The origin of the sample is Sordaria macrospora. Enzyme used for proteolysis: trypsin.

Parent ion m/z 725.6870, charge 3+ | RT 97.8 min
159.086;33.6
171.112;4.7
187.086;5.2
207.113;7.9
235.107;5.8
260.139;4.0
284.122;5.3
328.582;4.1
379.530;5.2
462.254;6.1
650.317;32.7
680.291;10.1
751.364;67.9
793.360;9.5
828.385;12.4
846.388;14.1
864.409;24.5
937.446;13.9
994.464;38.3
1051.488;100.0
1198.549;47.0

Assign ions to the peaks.
a2 = 207.11 | b2 = 235.11 | y4 = 462.25 | y6 = 650.32 | b7 = 680.29 | y7 = 751.36 | b8 = 793.36 | b9-H2O = 846.39 | b9 = 864.41 | y8 = 937.45 | y9 = 994.46 | y10 = 1051.49 | y11 = 1198.55

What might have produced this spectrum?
{"YASTEGALALFGGWTGMDLSK": "near certain, 99%"}